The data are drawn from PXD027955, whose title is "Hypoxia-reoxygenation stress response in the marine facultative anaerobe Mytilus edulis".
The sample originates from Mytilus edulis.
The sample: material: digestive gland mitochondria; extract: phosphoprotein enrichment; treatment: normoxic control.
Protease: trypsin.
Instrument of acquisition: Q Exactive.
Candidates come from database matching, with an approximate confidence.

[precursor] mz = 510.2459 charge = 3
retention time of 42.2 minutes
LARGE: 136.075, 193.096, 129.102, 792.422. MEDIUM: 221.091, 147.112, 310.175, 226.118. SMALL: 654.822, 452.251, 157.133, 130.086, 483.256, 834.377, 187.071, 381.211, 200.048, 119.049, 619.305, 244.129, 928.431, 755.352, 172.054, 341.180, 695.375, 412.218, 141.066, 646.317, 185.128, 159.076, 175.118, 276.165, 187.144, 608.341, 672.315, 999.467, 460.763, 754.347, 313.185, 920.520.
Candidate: GYADSDKPSGVAAYK
Probability: 99%
Elemental formula: C67H101N17O24 | Monoisotopic mass: 1527.7205 Da | Precursor mass error: -3.0 ppm | Matched intensity: 83% | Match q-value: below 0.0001 | Neutral mass: 1527.716 Da | Order not fixed by the main ion series: G1-Y2, D4-D6
Identified fragments: [(129.102, "y1-H2O+"), (130.086, "y1-NH3+"), (136.075, "imm. Y"), (147.112, "y1+"), (159.076, "int AD-CO"), (187.071, "int AD"), (193.096, "a2+"), (221.091, "b2+"), (244.129, "int DK"), (276.165, "y5++"), (310.175, "y2+"), (313.185, "int KPS"), (341.180, "int DKP"), (381.211, "y3+"), (412.218, "int PSGVA"), (452.251, "y4+"), (460.763, "y9++"), (483.256, "int PSGVAA"), (608.341, "y6+"), (619.305, "y12++"), (646.317, "y13-NH3++"), (654.822, "y13++"), (695.375, "y7+"), (792.422, "y8+"), (920.520, "y9+")]